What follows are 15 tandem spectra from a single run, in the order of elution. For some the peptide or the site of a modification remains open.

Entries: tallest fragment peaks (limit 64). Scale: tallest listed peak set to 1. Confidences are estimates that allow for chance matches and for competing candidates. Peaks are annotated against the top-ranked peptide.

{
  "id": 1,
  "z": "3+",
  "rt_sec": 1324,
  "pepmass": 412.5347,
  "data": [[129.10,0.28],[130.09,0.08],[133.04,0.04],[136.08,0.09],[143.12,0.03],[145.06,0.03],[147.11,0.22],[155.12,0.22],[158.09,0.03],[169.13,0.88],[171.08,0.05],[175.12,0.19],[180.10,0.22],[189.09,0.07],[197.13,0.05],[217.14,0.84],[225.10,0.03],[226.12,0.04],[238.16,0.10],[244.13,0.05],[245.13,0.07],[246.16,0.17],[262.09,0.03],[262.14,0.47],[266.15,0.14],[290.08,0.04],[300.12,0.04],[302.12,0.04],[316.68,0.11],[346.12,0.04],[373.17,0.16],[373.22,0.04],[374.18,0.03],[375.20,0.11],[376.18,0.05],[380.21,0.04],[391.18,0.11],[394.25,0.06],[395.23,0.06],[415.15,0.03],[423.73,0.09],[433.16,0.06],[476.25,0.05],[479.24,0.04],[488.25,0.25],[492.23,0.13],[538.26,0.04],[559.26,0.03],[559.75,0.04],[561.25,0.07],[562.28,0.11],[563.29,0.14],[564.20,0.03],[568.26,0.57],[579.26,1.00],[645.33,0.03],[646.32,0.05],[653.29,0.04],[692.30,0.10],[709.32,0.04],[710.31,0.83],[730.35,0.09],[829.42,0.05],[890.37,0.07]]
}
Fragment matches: 175.12 (y1 +R), 246.16 (y2 +A), 375.20 (y3 +E), 476.25 (y4 +T), 316.68 (y5++ +R), 423.73 (y7++ +VD), 488.25 (y8++ +E), 568.26 (y9++ +C(+57.02)), 158.09 (y1-NH3), 730.35 (y6-NH3), 829.42 (y7-NH3), 479.24 (y8-H2O++), 559.26 (y9-H2O++), 559.75 (y9-NH3++), 133.04 (imm. C(cam))
Sequence: VC(+57.02)EVDRTEAR as its M+1 isotope
Chance of being right: 99%

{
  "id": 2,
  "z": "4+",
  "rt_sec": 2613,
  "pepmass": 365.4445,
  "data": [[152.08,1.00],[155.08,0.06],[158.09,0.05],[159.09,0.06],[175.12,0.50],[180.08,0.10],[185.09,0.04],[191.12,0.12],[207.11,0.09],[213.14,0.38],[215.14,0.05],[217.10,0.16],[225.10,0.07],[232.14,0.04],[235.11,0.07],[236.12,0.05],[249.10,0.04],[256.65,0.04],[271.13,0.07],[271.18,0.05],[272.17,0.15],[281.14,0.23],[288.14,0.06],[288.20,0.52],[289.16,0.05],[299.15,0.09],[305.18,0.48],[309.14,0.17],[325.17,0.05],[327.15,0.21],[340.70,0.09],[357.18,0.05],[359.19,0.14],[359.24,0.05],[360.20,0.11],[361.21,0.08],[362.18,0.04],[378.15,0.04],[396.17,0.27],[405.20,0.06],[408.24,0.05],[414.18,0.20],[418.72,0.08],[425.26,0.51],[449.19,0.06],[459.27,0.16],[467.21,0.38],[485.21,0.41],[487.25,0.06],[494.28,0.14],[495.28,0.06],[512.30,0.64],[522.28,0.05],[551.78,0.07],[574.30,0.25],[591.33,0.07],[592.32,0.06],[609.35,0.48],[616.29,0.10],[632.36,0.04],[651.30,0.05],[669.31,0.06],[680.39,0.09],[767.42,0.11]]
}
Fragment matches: 175.12 (y1 +R), 494.28 (y3 +YR), 361.21 (y5++ +LN), 418.72 (y6++ +D), 487.25 (y7++ +H), 325.17 (y7+++), 551.78 (y8++ +E), 616.29 (y9++ +E), 158.09 (y1-NH3)
Sequence: LLEEHDLNYRR as its M+1 isotope
Chance of being right: 90%

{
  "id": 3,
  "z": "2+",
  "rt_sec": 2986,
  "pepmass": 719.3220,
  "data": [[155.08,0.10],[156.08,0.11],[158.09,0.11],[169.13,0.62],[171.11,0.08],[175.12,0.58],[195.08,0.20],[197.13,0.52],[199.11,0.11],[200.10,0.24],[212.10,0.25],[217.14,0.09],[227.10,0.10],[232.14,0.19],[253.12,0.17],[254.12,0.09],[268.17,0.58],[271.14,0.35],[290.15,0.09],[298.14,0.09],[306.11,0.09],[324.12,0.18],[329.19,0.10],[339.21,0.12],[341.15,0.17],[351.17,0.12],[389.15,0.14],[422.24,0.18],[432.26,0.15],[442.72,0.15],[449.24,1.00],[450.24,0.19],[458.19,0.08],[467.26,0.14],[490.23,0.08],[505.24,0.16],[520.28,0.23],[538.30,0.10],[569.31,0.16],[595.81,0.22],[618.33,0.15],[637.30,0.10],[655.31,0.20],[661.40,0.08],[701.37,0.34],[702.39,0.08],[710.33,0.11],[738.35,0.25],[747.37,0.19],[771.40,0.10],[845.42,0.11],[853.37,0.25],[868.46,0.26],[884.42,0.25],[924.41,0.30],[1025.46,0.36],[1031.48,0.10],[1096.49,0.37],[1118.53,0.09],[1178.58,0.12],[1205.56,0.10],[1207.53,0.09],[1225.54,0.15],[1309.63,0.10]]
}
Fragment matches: 175.12 (y1 +R), 290.15 (y2 +D), 490.23 (y4 +AE), 637.30 (y5 +F), 738.35 (y6 +T), 853.37 (y7 +D), 924.41 (y8 +A), 1025.46 (y9 +T), 1096.49 (y10 +A), 1225.54 (y11 +E), 212.10 (b2 +NP), 341.15 (b3 +E), 158.09 (y1-NH3), 1207.53 (y11-H2O), 195.08 (b2-NH3), 324.12 (b3-NH3), 298.14 (PEA internal)
Sequence: NPEATADTFAEDR as its M+1 isotope
Chance of being right: 99%

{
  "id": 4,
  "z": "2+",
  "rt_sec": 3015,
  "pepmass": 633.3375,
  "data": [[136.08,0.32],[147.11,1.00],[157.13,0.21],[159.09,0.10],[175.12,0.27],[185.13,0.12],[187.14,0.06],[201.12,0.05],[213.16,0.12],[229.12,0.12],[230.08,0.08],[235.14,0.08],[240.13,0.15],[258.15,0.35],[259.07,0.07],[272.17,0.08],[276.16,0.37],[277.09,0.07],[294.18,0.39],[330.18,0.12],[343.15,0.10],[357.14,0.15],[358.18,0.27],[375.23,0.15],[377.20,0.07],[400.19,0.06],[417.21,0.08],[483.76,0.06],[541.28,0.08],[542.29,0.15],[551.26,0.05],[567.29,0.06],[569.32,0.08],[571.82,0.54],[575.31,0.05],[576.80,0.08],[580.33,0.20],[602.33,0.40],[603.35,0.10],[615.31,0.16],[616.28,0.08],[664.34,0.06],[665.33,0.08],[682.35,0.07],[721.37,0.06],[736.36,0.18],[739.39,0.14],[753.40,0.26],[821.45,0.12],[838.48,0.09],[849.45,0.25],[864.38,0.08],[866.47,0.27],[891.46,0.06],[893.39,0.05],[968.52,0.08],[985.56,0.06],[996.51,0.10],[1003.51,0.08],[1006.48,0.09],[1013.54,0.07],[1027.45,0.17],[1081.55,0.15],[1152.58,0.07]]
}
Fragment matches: 147.11 (y1 +K), 602.33 (y5), 739.39 (y6 +H), 483.76 (y8++ +NI), 1081.55 (y9 +N(+0.98)), 541.28 (y9++), 1152.58 (y10 +A), 576.80 (y10++), 185.13 (b2 +LA), 664.34 (b6), 1006.48 (b9 +PNM), 157.13 (a2)
Sequence: LAN(+0.98)NIHPNMIK
Chance of being right: 90%
Competing matches: LANN(+0.98)IHPNMIK 5%
The doubt is over which residue is modified.

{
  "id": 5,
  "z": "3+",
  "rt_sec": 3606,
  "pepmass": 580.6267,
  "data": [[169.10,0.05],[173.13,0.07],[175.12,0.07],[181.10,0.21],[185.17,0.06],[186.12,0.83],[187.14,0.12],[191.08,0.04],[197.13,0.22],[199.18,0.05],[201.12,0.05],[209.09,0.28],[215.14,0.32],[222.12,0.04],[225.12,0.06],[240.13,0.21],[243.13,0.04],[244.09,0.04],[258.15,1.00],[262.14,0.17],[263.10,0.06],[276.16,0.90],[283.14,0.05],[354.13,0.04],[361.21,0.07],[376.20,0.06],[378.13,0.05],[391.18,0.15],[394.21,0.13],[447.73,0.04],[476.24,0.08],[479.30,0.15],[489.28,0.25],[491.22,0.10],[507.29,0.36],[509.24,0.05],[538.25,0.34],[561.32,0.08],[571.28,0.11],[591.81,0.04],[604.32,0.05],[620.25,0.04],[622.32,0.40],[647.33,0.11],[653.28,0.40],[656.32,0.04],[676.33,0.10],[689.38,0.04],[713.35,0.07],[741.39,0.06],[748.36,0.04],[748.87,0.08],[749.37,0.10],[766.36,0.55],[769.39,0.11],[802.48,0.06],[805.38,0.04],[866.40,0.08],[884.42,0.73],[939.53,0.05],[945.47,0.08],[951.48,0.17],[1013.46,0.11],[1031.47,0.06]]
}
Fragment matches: 262.14 (y2 +DK), 361.21 (y3 +V), 561.32 (y5 +SL), 689.38 (y6 +Q), 939.53 (y8 +HL), 591.81 (y10++ +NE), 713.35 (y12++ +DQ), 748.87 (y13++ +A), 243.13 (b2 +EL), 647.33 (y11-NH3++), 225.12 (b2-H2O), 215.14 (a2), 749.37 (y13++ isotope)
Sequence: ELADQNEHLQSLVDK as its M+1 isotope
Chance of being right: 95%

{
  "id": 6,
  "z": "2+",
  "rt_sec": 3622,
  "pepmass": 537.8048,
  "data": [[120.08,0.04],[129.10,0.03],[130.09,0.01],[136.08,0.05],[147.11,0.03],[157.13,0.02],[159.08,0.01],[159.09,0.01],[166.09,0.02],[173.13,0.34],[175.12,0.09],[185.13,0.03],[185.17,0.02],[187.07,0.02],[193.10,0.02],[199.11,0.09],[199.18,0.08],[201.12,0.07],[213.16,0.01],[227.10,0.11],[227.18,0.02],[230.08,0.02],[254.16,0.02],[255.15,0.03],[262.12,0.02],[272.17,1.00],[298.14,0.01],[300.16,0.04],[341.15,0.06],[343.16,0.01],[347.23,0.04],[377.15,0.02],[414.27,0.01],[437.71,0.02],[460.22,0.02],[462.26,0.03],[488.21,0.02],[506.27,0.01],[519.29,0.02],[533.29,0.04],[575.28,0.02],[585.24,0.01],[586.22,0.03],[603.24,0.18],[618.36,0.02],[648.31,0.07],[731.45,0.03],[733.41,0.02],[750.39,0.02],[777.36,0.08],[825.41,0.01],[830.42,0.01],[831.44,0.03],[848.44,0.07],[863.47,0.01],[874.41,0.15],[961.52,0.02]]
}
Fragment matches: 147.11 (y1 +K), 347.23 (y3 +SL), 462.26 (y4 +N(+0.98)), 533.29 (y5 +A), 733.41 (y7 +TV), 848.44 (y8 +D), 961.52 (y9 +L), 227.18 (b2 +IL), 129.10 (y1-H2O), 130.09 (y1-NH3), 830.42 (y8-H2O), 199.18 (a2)
Sequence: ILDTVAN(+0.98)SLK
Chance of being right: 90%

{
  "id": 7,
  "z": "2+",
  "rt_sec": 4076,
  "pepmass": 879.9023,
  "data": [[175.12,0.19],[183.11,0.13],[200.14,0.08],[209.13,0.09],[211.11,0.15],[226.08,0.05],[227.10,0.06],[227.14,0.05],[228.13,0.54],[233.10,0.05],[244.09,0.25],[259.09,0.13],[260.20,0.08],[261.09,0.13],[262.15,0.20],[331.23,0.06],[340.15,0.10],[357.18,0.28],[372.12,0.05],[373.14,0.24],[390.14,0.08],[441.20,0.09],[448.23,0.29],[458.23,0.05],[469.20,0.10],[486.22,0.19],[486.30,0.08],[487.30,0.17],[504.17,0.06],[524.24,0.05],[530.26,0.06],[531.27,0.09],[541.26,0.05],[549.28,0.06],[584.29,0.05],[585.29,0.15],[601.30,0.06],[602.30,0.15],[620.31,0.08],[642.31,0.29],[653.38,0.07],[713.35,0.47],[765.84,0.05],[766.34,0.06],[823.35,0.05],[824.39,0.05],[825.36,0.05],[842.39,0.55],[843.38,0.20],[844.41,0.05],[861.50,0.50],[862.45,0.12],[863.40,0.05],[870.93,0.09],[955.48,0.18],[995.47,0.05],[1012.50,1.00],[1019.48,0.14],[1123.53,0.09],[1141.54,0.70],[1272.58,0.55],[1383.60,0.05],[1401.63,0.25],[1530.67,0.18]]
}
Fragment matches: 175.12 (y1 +R), 262.15 (y2 +S), 448.23 (y3 +W), 585.29 (y4 +H), 642.31 (y5 +G), 713.35 (y6 +A), 842.39 (y7 +E), 955.48 (y8 +L), 1012.50 (y9 +G), 1141.54 (y10 +E), 1272.58 (y11 +M), 1401.63 (y12 +E), 1530.67 (y13 +E), 765.84 (y13++), 228.13 (b2 +LN), 357.18 (b3 +E), 486.22 (b4 +E), 824.39 (y7-H2O), 825.36 (y7-NH3), 995.47 (y9-NH3), 1123.53 (y10-H2O), 1383.60 (y12-H2O), 211.11 (b2-NH3), 340.15 (b3-NH3), 469.20 (b4-NH3), 200.14 (a2), 458.23 (a4), 226.08 (NE-H2O internal), 233.10 (EM-CO internal), 244.09 (NE internal), 259.09 (EE internal), 261.09 (EM internal), 372.12 (EEM-H2O internal), 373.14 (NEE internal), 390.14 (EEM internal), 504.17 (NEEM internal)
Sequence: LNEEMEGLEAGHWSR as its M+1 isotope
Chance of being right: 99%

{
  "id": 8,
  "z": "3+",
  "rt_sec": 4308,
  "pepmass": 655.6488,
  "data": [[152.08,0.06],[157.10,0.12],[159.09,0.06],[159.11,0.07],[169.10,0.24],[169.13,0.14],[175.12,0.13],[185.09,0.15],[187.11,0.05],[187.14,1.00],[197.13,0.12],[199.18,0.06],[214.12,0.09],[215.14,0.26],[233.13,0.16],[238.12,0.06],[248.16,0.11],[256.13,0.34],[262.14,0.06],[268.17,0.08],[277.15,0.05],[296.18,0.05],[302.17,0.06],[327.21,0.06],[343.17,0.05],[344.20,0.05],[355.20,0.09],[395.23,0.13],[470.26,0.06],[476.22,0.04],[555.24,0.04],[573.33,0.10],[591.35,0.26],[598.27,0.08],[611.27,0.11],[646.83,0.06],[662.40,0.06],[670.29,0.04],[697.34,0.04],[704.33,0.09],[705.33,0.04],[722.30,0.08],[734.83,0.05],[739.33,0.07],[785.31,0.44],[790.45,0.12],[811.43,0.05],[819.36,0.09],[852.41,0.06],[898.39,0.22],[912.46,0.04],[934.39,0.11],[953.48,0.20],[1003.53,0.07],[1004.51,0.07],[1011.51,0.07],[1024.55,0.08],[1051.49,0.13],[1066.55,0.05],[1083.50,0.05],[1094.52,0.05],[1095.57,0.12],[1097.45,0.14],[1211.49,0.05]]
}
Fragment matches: 262.14 (y2 +DK), 611.27 (y5 +GYE), 739.33 (y6 +Q), 852.41 (y7 +I), 1066.55 (y9 +IT), 670.29 (b6), 785.31 (b7 +D), 898.39 (b8 +I), 722.30 (y6-NH3), 1094.52 (b10-H2O), 697.34 (b13-NH3++)
Sequence: RGEPDDDIITIQGYEDK as its M+1 isotope
Chance of being right: 99%

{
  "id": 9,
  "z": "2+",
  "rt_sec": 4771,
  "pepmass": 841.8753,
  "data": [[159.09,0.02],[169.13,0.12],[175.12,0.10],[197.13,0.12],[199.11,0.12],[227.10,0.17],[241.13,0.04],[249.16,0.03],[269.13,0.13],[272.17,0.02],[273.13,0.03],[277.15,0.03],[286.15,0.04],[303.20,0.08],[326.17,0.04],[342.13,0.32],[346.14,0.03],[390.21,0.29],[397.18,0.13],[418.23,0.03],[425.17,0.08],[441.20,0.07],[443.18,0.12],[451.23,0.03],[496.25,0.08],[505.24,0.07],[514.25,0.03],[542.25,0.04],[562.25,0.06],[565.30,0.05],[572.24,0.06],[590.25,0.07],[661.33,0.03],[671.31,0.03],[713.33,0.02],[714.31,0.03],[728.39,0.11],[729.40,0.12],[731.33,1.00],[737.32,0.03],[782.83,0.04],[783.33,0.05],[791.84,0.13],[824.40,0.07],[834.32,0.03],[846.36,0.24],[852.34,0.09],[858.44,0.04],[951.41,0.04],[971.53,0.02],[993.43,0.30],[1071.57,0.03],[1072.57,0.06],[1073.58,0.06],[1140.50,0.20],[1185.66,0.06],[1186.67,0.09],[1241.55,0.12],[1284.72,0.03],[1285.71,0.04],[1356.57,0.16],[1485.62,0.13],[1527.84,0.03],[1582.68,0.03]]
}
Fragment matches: 175.12 (y1 +R), 390.21 (y4 +GGT), 505.24 (y5 +D), 731.33 (y7 +PE), 846.36 (y8 +D), 993.43 (y9 +F), 1140.50 (y10 +F), 1241.55 (y11 +T), 1356.57 (y12 +D), 1485.62 (y13 +E), 1582.68 (y14 +P), 791.84 (y14++), 197.13 (b2 +VP), 326.17 (b3 +E), 441.20 (b4 +D), 542.25 (b5 +T), 951.41 (b8 +FFD), 713.33 (y7-H2O), 714.31 (y7-NH3), 782.83 (y14-H2O++), 783.33 (y14-NH3++), 671.31 (b6-H2O), 169.13 (a2), 514.25 (a5), 199.11 (PE-CO internal), 227.10 (PE internal), 342.13 (PED internal), 443.18 (PEDT internal), 590.25 (PEDTF internal), 737.32 (PEDTFF internal)
Sequence: VPEDTFFDPEDGGTR as its M+1 isotope
Chance of being right: 99%

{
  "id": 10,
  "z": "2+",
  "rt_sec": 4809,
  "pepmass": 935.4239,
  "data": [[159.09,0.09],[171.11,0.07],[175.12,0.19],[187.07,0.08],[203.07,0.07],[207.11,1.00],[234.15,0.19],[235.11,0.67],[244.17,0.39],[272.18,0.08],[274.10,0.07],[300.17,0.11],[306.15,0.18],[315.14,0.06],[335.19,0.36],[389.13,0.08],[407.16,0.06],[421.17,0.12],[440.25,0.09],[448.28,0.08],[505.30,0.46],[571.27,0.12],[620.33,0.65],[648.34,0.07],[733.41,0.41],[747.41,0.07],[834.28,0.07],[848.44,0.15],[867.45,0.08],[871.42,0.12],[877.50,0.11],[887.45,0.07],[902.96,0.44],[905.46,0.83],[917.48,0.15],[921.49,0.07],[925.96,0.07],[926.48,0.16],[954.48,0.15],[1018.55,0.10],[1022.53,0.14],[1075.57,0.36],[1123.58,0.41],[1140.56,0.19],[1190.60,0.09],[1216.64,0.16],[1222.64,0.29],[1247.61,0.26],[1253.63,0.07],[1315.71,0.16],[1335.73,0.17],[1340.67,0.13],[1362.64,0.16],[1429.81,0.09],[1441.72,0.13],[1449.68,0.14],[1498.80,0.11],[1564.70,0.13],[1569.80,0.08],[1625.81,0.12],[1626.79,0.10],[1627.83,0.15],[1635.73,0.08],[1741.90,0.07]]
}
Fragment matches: 234.15 (y2 +SK), 335.19 (y3 +T), 448.28 (y4 +I), 505.30 (y5 +G), 620.33 (y6 +N(+0.98)), 733.41 (y7 +L), 848.44 (y8 +D), 905.46 (y9 +G), 1018.55 (y10 +I), 1075.57 (y11 +G), 1190.60 (y12 +D), 1247.61 (y13 +G), 1362.64 (y14 +D), 1449.68 (y15 +S), 1564.70 (y16 +D), 1635.73 (y17 +A), 235.11 (b2 +SF), 306.15 (b3 +A), 421.17 (b4 +D), 887.45 (y9-H2O), 207.11 (a2), 171.11 (GI internal), 187.07 (AD internal), 203.07 (DS internal), 274.10 (ADS internal), 389.13 (ADSD internal)
Sequence: SFADSDGDGIGDLN(+0.98)GITSK
Chance of being right: 99%

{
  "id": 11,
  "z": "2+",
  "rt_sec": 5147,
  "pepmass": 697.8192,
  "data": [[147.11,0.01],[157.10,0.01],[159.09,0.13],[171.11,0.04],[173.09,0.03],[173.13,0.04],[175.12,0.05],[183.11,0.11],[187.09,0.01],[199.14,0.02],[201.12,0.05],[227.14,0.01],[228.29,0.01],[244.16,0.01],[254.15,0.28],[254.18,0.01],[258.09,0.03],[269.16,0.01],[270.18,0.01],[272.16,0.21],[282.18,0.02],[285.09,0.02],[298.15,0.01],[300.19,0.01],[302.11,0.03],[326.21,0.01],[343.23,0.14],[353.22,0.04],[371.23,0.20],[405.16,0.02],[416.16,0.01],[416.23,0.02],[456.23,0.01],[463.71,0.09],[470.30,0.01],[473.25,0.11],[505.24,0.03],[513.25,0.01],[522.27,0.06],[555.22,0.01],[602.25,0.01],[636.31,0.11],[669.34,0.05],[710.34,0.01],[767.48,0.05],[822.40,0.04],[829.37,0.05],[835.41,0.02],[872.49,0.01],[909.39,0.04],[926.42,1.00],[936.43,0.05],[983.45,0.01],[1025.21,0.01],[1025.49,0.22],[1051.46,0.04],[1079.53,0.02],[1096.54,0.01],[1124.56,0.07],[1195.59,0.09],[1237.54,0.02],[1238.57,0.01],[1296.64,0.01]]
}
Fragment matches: 175.12 (y1 +R), 416.23 (y4 +PSG), 473.25 (y5 +G), 636.31 (y6 +Y), 822.40 (y7 +W), 936.43 (y8 +N), 1051.46 (y9 +D), 1237.54 (y10 +W), 157.10 (b2 +GV), 456.23 (y5-NH3), 555.22 (b5-NH3), 159.09 (imm. W)
Sequence: GVWDNWYGPSGR as its M+1 isotope
Chance of being right: 99%

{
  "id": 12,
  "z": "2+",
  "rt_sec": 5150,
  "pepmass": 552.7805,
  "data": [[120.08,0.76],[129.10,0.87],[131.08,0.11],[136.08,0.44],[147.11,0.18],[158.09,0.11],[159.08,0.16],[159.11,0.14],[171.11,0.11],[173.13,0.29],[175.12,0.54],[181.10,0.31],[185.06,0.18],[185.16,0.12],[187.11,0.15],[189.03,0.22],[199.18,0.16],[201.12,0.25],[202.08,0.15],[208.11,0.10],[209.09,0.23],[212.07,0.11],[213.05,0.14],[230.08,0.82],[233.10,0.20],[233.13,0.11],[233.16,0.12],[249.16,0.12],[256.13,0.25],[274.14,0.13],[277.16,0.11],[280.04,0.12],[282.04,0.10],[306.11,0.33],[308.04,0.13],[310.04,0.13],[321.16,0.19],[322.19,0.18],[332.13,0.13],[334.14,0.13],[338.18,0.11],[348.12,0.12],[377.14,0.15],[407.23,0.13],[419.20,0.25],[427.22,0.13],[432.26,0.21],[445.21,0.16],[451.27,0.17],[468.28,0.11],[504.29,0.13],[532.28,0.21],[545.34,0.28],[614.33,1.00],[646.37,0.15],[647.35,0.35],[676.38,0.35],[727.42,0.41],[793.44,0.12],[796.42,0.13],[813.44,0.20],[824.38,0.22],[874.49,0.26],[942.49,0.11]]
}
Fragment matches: 175.12 (y1 +R), 338.18 (y2 +Y), 451.27 (y3 +I), 614.33 (y4 +Y), 727.42 (y5 +I), 874.49 (y6 +F), 230.08 (b2 +DN), 377.14 (b3 +F), 158.09 (y1-NH3), 321.16 (y2-NH3), 212.07 (b2-H2O), 213.05 (b2-NH3), 202.08 (a2), 120.08 (imm. F), 136.08 (imm. Y)
Sequence: DNFIYIYR as its M+1 isotope
Chance of being right: 99%

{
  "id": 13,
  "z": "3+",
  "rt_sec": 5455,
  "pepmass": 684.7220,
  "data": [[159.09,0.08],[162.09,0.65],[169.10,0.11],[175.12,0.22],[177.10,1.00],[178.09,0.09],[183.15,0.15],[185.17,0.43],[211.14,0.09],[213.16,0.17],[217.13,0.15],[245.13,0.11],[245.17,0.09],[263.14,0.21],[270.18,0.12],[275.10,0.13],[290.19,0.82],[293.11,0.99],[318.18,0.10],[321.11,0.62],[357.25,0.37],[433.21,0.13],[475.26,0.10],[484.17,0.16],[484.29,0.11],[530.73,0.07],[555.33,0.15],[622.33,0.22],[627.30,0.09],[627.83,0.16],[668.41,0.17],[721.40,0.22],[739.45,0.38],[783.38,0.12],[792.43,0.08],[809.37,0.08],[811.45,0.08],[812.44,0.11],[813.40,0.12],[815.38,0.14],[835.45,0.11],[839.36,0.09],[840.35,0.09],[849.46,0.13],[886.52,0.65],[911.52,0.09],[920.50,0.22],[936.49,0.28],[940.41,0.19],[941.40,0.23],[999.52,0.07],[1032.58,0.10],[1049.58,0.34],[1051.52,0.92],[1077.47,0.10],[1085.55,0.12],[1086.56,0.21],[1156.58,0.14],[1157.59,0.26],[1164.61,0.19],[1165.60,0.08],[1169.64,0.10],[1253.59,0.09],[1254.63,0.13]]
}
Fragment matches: 357.25 (y3 +PIK), 1032.58 (y9), 1169.64 (y10 +H), 835.45 (y14++), 920.50 (y16++ +GL), 213.16 (b2 +VL), 270.18 (b3 +G), 185.17 (a2)
Sequence: VLGLSDK(+57.02)IHYVADNIPIK
Chance of being right: 35%

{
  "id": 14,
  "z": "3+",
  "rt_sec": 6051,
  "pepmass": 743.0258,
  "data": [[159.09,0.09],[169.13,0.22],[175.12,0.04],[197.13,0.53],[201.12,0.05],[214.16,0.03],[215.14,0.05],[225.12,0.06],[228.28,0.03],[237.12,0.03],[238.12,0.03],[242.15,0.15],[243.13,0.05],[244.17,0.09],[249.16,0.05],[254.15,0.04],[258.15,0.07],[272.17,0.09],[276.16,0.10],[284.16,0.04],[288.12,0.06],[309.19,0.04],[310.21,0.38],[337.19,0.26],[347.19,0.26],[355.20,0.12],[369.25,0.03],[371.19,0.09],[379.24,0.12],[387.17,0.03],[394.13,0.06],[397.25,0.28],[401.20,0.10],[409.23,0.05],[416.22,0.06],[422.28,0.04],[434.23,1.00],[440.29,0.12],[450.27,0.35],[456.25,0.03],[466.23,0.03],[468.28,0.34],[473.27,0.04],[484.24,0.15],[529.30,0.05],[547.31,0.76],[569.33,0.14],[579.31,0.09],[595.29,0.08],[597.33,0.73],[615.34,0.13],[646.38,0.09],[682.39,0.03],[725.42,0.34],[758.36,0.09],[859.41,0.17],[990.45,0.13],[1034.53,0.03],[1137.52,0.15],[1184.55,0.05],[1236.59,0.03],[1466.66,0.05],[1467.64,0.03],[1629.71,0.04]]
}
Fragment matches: 175.12 (y1 +R), 272.17 (y2 +P), 409.23 (y3 +H), 595.29 (y5 +GE), 758.36 (y6 +Y), 859.41 (y7 +T), 990.45 (y8 +M), 1137.52 (y9 +F), 1466.66 (y12 +DDV), 1629.71 (y13 +Y), 242.15 (b2 +LQ), 371.19 (b3 +E), 225.12 (b2-NH3), 214.16 (a2)
Sequence: LQEILYDDVFMTYGEHPR as its M+1 isotope
Chance of being right: 90%

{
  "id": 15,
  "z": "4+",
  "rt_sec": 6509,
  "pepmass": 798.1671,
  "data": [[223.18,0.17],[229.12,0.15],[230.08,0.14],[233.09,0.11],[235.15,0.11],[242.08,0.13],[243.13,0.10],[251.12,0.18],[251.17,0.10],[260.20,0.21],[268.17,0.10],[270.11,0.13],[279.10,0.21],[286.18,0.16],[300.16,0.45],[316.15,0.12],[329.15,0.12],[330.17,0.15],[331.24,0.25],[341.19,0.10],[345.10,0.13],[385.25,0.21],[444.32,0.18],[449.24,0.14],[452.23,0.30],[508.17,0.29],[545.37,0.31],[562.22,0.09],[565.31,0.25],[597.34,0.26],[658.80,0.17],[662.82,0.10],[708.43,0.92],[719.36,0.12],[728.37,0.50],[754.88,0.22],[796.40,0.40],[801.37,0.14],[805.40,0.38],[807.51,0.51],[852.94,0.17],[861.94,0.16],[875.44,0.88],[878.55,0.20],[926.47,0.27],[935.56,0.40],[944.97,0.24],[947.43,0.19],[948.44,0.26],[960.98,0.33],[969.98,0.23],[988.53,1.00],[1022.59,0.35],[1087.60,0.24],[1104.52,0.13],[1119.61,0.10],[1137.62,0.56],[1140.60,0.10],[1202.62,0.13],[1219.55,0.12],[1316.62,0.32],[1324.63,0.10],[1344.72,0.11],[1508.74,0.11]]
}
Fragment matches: 260.20 (y2 +LK), 331.24 (y3 +A), 444.32 (y4 +L), 545.37 (y5 +T), 708.43 (y6 +Y), 807.51 (y7 +V), 935.56 (y9 +GA), 1022.59 (y10 +S), 1137.62 (y11 +D), 300.16 (b3 +LAD), 1324.63 (b11), 662.82 (b11++), 719.36 (b12++ +L), 1508.74 (b13 +A), 754.88 (b13++), 805.40 (b14++ +T), 861.94 (b15++ +I), 926.47 (b16++ +E), 969.98 (b17++ +S), 1119.61 (y11-H2O), 988.53 (y19-H2O++), 796.40 (b14-H2O++), 852.94 (b15-H2O++), 960.98 (b17-H2O++), 229.12 (DL internal), 243.13 (EL internal), 268.17 (LAT-H2O internal), 286.18 (LAT internal), 316.15 (SID internal), 330.17 (IES internal), 449.24 (YTLA internal)
Sequence: LADLMEQHKEELATIESIDSGAVYTLALK as its M+1 isotope
Chance of being right: 99%

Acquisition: The sample analysed here came from Bombyx mori. Sample details: material: whole animal; time: pupa, day 3 post-pupation; stage: pupa. Digestion protease: trypsin. Mass spectrometer: Orbitrap Exploris 480. Fragmentation method: HCD.